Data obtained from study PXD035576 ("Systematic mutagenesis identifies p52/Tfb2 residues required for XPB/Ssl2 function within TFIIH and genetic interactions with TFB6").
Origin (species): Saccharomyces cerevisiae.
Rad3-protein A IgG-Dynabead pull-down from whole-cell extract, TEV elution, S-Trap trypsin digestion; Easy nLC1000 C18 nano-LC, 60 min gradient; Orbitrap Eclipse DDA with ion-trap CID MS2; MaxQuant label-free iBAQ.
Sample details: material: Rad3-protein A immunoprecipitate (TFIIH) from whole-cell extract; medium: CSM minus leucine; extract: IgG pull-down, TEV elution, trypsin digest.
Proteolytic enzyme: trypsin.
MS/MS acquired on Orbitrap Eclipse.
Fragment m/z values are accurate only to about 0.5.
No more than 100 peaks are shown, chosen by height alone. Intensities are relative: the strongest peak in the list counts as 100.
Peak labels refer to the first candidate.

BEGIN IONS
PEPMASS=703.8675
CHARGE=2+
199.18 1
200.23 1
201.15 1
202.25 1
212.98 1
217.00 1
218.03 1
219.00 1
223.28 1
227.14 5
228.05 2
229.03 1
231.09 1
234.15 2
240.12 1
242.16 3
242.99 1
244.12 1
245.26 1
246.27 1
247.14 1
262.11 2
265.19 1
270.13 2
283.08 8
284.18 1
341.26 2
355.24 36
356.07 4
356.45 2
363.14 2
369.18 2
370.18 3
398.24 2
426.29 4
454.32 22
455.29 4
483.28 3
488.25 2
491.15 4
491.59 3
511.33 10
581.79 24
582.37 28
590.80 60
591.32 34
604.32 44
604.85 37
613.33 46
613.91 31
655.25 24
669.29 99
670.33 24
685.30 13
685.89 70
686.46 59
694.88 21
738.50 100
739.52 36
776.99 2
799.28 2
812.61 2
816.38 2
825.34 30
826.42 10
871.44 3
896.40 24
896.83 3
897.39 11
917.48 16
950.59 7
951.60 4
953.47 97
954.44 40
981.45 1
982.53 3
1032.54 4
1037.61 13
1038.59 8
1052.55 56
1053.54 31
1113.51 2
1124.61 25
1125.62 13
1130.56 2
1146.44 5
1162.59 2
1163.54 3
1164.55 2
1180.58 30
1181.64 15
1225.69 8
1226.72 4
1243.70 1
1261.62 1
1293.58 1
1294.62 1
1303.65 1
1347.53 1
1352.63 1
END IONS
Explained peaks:
283.08  y2
370.18  y3
669.29  y6
825.34  y7
896.40  y8
953.47  y9
1052.55  y10
1180.58  y11
590.80  y11++
227.14  b2
355.24  b3
454.32  b4
511.33  b5
582.37  b6
738.50  b7
950.59  b9
1037.61  b10
1124.61  b11
1225.69  b12
613.33  b12++
1162.59  y11-H2O
1163.54  y11-NH3
581.79  y11-H2O++
426.29  a4
483.28  a5
694.88  precursor-H2O++
356.07  b3 isotope
455.29  b4 isotope
670.33  y6 isotope
739.52  b7 isotope
826.42  y7 isotope
951.60  b9 isotope
954.44  y9 isotope
1038.59  b10 isotope
1053.54  y10 isotope
1125.62  b11 isotope
1164.55  y11-NH3 isotope
1181.64  y11 isotope
1226.72  b12 isotope
Leading candidate: IIQVGARPDSSTY
Estimated confidence: 0.99
Modifications: none | Cleavages seen: 10 of 12 | Source protein: C-1-tetrahydrofolate synthase, mitochondrial (MIS1, P09440) | Location: 71-83 | Species: Saccharomyces cerevisiae | Precursor neutral mass: 1405.720 Da | Specificity: one end was not made by the enzyme | Residues whose order the peaks leave open: P8-D9